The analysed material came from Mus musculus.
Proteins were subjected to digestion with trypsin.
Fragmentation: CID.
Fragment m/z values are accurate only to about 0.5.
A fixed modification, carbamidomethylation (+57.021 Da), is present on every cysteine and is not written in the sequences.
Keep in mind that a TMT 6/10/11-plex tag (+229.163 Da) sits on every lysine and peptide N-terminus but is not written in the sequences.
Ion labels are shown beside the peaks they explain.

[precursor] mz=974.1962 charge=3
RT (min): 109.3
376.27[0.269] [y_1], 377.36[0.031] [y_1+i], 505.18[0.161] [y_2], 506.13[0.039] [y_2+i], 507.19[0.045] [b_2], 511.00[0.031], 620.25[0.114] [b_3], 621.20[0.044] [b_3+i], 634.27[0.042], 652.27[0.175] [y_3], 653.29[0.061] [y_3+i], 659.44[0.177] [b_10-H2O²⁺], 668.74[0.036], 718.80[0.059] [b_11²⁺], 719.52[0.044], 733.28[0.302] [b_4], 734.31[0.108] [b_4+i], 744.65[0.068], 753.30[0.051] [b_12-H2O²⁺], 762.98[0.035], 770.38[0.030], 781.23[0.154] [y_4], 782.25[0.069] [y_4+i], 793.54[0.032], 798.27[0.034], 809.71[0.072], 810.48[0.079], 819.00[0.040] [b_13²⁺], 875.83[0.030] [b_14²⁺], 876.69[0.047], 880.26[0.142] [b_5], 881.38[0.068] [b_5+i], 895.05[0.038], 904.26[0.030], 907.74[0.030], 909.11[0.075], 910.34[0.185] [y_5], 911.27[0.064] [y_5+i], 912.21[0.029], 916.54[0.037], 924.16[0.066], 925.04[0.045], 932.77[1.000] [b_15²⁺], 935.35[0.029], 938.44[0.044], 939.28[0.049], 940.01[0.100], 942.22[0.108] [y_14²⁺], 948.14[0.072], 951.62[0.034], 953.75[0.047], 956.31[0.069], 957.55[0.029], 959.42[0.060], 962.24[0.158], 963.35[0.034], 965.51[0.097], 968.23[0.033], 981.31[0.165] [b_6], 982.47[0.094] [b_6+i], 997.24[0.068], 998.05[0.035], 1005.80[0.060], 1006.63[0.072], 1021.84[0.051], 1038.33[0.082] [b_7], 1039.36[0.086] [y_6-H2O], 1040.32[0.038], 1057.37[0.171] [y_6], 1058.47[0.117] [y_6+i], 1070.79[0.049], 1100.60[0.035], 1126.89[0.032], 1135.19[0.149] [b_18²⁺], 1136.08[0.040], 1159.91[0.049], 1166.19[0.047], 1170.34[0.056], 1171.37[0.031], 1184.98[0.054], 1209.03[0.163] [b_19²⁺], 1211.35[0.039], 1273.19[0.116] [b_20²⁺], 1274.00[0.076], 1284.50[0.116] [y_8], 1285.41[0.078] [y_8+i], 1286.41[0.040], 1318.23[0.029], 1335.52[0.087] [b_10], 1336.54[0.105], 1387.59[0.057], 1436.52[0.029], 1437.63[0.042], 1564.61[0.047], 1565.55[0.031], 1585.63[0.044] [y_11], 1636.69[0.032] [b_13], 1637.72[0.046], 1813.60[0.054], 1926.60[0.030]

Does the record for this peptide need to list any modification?
No modifications to list.

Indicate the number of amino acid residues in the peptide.
The peptide has 21 residues.

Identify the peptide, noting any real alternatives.
- NYIIFTGPSITSLNLFEEFEK (near certain, 99%)

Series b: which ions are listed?
b2, b3, b4, b5, b6, b7, b10, b11, b13, b14, b15, b18, b19 and b20.

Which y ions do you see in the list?
y1, y2, y3, y4, y5, y6, y8, y11 and y14.

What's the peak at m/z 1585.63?
m/z 1585.63 is y_11: the last 11 residues (TSLNLFEEFEK), charge 1+.

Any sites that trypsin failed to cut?
No.